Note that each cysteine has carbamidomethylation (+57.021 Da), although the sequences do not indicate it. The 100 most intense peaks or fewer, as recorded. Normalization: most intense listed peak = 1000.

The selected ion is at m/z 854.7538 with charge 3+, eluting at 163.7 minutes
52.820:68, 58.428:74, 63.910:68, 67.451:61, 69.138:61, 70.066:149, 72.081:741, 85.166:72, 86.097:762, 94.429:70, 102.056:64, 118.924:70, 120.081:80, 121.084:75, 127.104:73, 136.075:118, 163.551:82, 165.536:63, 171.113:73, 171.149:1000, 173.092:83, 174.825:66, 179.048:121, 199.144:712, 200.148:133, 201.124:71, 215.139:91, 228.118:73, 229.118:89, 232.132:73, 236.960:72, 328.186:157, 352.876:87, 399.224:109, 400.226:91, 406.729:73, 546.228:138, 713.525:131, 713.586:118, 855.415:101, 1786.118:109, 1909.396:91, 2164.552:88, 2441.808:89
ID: VVEANGEDLDSLYSAIVEIM(+15.99)NHK (prob. 0.60)
Neutral mass: 2561.240 Da
Peak assignments: [(199.14, "b2"), (328.19, "b3"), (399.22, "b4"), (171.15, "a2"), (201.12, "int(SL)"), (229.12, "int(VE)"), (72.08, "Imm-V"), (86.10, "Imm-L/I"), (102.06, "Imm-E"), (136.08, "Imm-Y"), (200.15, "b2 13C")]

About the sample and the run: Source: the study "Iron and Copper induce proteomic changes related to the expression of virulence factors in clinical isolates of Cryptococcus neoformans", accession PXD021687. The sample was prepared from Cryptococcus neoformans VNI. Recorded for this sample: strain: clinical isolate 2807 (VNI); material: cytoplasmic protein extract of yeast cells; medium: minimal medium. Enzyme: trypsin. Instrument used: Q Exactive HF.